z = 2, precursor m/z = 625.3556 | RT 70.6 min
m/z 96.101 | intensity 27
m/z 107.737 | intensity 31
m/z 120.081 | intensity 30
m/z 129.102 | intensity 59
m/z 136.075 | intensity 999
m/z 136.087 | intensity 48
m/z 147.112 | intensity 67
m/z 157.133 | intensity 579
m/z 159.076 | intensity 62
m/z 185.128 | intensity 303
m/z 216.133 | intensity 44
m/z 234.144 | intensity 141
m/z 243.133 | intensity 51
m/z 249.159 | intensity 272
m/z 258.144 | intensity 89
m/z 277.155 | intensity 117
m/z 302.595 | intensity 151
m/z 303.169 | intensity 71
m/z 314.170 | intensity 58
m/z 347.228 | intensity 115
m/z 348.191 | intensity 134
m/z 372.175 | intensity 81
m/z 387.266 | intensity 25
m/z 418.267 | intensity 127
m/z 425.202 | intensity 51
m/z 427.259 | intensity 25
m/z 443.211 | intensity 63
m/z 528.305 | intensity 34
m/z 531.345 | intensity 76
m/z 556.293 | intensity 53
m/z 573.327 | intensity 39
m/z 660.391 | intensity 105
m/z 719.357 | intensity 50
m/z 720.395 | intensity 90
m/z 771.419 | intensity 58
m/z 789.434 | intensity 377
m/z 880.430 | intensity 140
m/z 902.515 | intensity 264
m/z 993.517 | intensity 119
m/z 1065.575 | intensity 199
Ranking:
  ALYLEELALSK	near certain, 99%
Modified residues: none; Molecular formula: C58H96N12O18; Precursor mass error: +0.1 ppm; Bonds covered: 9 of 10; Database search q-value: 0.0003; Source protein: Nephrocystin 3-like N-terminal domain-containing protein (ASPBRDRAFT_162737, A0A1L9U5M6); Species: Aspergillus brasiliensis; Stretches of unproven order: A1-L2
Fragment matches:
  129.102 y1-H2O
  136.075 imm Y
  147.112 y1
  157.133 a2
  185.128 b2
  216.133 y2-H2O
  234.144 y2
  243.133 int. LE
  249.159 int. LY-CO
  277.155 int. LY
  314.170 int. ELA
  347.228 y3
  348.191 b3
  372.175 int. LEE
  418.267 y4
  443.211 int. EELA
  531.345 y5
  660.391 y6
  719.357 b6
  771.419 y7-H2O
  789.434 y7
  902.515 y8
  1065.575 y9

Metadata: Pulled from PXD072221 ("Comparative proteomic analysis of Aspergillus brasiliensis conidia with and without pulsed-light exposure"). Species: Aspergillus brasiliensis CBS 101740. Protease used: trypsin. Which instrument? Q Exactive HF.